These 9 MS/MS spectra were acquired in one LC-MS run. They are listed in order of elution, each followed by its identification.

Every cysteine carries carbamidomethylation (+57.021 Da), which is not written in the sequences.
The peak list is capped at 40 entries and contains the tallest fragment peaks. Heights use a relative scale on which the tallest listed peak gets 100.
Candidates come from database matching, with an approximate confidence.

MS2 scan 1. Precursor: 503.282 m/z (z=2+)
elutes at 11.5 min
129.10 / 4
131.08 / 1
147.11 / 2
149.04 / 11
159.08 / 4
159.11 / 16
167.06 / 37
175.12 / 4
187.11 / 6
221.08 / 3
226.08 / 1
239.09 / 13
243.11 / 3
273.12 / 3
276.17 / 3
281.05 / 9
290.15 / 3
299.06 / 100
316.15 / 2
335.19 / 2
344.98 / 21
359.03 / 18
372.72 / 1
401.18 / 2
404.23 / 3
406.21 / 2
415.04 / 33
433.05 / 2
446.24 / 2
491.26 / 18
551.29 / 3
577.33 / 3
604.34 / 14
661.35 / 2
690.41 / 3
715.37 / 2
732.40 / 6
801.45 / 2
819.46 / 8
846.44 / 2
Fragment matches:
- 129.10: y1-H2O
- 147.11: y1
- 159.11: a2
- 187.11: b2
- 316.15: b3
- 335.19: y3
- 577.33: y4
- 690.41: y5
- 801.45: y6-H2O
- 819.46: y6
ID: SVEIK[GG]TSK
Assignment confidence: strong, 90%
Also possible: none close
Molecular formula: C42H76N12O16
Calculated monoisotopic mass: 1004.5502 Da
Intensity explained: 12%
Probably co-isolated: TGNQLSQTR (2+, m/z 502.76): b2 159.08, y1 175.12, b3 273.12, y2 276.17, b4 401.18, y3 404.23, y4 491.26, y5 604.34, y6 732.40, y7 846.44

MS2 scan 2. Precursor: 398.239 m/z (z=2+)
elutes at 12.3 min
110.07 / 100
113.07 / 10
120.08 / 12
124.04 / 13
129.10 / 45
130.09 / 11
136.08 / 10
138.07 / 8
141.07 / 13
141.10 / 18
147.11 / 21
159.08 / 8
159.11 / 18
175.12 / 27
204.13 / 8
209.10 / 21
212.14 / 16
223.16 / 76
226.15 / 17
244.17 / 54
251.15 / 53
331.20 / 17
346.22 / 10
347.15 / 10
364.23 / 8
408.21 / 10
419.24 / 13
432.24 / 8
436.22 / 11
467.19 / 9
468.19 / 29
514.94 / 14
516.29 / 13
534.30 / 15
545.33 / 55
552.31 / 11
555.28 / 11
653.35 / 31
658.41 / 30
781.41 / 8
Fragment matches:
- 110.07: imm H
- 129.10: y1-H2O
- 130.09: y1-NH3
- 147.11: y1
- 223.16: a2
- 226.15: y2-H2O
- 244.17: y2
- 251.15: b2
- 331.20: y3
- 346.22: b3-H2O
- 364.23: b3
- 432.24: y4
- 534.30: b5-H2O
- 545.33: y5
- 552.31: b5
- 658.41: y6
ID: HILTSPK
Assignment confidence: very strong, 99%
Also possible: none close
Molecular formula: C36H62N10O10
Calculated monoisotopic mass: 794.4650 Da
Intensity explained: 61%

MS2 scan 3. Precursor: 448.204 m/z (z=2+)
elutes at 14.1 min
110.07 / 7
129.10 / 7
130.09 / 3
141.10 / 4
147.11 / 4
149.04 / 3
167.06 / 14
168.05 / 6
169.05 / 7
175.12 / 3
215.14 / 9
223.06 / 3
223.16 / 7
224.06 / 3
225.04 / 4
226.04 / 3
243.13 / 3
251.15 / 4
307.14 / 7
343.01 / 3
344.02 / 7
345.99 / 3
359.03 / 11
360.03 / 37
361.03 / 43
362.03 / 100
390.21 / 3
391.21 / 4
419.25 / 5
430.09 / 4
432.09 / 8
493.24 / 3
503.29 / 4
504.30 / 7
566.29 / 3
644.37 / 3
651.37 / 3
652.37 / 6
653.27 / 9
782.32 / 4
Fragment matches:
- 129.10: y1-H2O
- 130.09: y1-NH3
- 147.11: y1
- 215.14: a2
- 243.13: b2
- 307.14: y2
- 493.24: y4
- 653.27: y5
- 782.32: y6
ID: LECSVCK
Assignment confidence: strong, 90%
Also possible: none close
Molecular formula: C35H62N10O13S2
Calculated monoisotopic mass: 894.3939 Da
Intensity explained: 13%

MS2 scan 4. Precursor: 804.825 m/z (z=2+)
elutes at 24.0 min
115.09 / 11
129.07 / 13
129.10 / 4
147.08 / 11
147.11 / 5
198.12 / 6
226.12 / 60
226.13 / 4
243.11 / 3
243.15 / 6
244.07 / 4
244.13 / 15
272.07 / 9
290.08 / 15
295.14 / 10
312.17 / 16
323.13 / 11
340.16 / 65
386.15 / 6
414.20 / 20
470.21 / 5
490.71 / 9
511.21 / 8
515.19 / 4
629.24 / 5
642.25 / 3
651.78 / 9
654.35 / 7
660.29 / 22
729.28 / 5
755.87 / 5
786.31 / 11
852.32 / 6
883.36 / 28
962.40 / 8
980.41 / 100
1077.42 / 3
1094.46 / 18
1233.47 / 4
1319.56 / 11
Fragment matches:
- 129.10: y1-H2O
- 147.11: y1
- 198.12: int PQ-CO
- 226.12: int PQ
- 243.11: int QN
- 272.07: b2-H2O
- 290.08: b2
- 340.16: int PQN
- 386.15: int CPQ
- 470.21: y3
- 490.71: y9(2+)
- 511.21: int PPGSGD
- 515.19: b4
- 629.24: b5
- 642.25: y5
- 651.78: y12-NH3(2+)
- 660.29: y12(2+)
- 729.28: y6
- 786.31: y7
- 883.36: y8
- 962.40: y9-H2O
- 980.41: y9
- 1077.42: y10-NH3
- 1094.46: y10
- 1319.56: y12
ID: ECPQNPPGSGDCYK
Assignment confidence: very strong, 99%
Also possible: none close
Molecular formula: C65H97N19O25S2
Calculated monoisotopic mass: 1607.6344 Da
Intensity explained: 75%

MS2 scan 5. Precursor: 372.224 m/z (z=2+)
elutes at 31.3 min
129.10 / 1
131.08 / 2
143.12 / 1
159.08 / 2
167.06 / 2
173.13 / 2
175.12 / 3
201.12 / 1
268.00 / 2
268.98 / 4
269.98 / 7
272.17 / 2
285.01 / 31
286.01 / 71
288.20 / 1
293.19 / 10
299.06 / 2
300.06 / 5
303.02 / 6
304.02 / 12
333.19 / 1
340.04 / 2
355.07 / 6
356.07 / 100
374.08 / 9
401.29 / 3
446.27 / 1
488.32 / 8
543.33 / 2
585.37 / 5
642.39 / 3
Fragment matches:
- 131.08: a2
- 159.08: b2
- 175.12: y1
- 288.20: y2
- 293.19: y5(2+)
- 401.29: y3
- 488.32: y4
- 585.37: y5
- 642.39: y6
ID: TGPSLIR
Assignment confidence: strong, 90%
Also possible: none close
Molecular formula: C32H58N10O10
Calculated monoisotopic mass: 742.4337 Da
Intensity explained: 12%

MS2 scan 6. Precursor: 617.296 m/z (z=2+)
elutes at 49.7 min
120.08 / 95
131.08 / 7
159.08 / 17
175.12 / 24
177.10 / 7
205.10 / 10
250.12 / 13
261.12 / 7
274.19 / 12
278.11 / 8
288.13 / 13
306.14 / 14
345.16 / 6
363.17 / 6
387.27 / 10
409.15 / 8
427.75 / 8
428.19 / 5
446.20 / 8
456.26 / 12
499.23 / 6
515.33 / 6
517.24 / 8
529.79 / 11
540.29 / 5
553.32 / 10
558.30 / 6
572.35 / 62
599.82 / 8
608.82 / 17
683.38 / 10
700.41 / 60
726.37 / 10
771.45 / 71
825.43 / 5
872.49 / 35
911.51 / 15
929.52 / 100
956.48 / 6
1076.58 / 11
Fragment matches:
- 250.12: a2
- 278.11: b2
- 409.15: b3
- 540.29: y6
- 726.37: y7
- 825.43: y8
- 956.48: y9
ID: NYMVWGAGAHK
Assignment confidence: strong, 90%
Also possible: none close
Molecular formula: C56H80N16O14S
Calculated monoisotopic mass: 1232.5761 Da
Intensity explained: 7%
Probably co-isolated: TGFGTAQGQLVR (2+, m/z 617.83): b2 159.08, y1 175.12, y2 274.19, b3 306.14, b4 363.17, y3 387.27, y4 515.33, y5 572.35, y6 700.41, y7 771.45, y8 872.49, y9 929.52, y10 1076.58

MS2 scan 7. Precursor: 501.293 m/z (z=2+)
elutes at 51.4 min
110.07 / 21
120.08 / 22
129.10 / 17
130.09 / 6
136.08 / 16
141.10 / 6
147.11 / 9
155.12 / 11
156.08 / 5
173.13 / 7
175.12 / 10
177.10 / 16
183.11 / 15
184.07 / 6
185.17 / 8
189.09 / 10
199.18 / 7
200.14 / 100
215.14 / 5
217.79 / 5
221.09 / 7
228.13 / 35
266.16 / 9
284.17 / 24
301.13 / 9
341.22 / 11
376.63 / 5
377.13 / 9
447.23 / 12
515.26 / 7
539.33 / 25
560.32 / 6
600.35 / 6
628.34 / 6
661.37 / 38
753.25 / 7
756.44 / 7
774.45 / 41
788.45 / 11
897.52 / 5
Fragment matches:
- 110.07: imm H
- 129.10: y1-H2O
- 130.09: y1-NH3
- 136.08: imm Y
- 147.11: y1
- 200.14: a2
- 215.14: int IT
- 228.13: b2
- 266.16: y2-H2O
- 284.17: y2
- 301.13: int YH
- 341.22: b3
- 447.23: y3
- 515.26: int TLYH
- 560.32: y4
- 661.37: y5
- 756.44: y6-H2O
- 774.45: y6
ID: NLITLYHK
Assignment confidence: very strong, 99%
Also possible: none close
Molecular formula: C47H76N12O12
Calculated monoisotopic mass: 1000.5706 Da
Intensity explained: 64%

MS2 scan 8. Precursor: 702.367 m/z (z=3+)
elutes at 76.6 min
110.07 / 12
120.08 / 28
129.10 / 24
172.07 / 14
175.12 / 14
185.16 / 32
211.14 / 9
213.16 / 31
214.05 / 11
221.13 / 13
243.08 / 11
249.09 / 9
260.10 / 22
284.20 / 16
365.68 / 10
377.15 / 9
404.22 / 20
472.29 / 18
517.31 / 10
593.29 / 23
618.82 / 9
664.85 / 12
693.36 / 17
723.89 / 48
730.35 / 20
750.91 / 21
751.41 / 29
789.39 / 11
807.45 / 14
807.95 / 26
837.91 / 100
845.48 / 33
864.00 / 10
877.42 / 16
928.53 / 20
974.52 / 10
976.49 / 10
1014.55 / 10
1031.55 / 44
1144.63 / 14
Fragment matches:
- 110.07: imm H
- 120.08: imm F
- 175.12: y1
- 185.16: a2
- 213.16: b2
- 284.20: b3
- 789.39: y14(2+)
- 837.91: y15(2+)
ID: VIAFPPGHFYDSATGEIKR
Assignment confidence: strong, 90%
Also possible: none close
Molecular formula: C98H145N25O27
Calculated monoisotopic mass: 2104.0742 Da
Intensity explained: 30%

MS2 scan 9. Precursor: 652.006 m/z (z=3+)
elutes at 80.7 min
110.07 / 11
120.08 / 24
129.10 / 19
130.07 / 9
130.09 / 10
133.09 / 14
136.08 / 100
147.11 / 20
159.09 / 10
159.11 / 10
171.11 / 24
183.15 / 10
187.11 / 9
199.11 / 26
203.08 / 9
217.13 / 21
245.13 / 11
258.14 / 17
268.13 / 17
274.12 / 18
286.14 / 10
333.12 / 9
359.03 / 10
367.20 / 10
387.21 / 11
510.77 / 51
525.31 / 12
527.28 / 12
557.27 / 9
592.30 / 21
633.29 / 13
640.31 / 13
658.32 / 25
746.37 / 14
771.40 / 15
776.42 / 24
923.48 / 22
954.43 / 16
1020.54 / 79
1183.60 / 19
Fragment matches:
- 110.07: imm H
- 120.08: imm F
- 129.10: y1-H2O
- 130.09: y1-NH3
- 136.08: imm Y
- 147.11: y1
- 159.11: int SV-CO
- 171.11: a2
- 187.11: int SV
- 199.11: b2
- 203.08: int AM
- 217.13: int PF-CO
- 245.13: int PF
- 258.14: a3
- 268.13: b3-H2O
- 274.12: int AAM
- 286.14: b3
- 367.20: b4-H2O
- 387.21: int AAMI
- 510.77: y9(2+)
- 525.31: y4
- 527.28: b6
- 557.27: int PSVAAM
- 592.30: y10(2+)
- 633.29: int PFGGHH
- 640.31: b7-H2O
- 658.32: b7
- 771.40: b8
- 776.42: y7
- 923.48: y8
- 1020.54: y9
- 1183.60: y10
ID: TPSVAAMIYPFGGHHIQK
Assignment confidence: very strong, 99%
Also possible: none close
Molecular formula: C90H136N24O23S
Calculated monoisotopic mass: 1952.9931 Da
Intensity explained: 88%

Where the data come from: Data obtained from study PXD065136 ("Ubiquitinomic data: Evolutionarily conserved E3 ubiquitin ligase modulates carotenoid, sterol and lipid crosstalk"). The biological source of the sample is Phaffia rhodozyma. Experimental condition: strain: CBS 6938; genotype: wild type; material: cells; time: 12 h culture; extract: K-ε-GG ubiquitin remnant peptide enrichment. Protease for the digest: trypsin. Fragmentation: HCD; instrument: Q Exactive HF-X.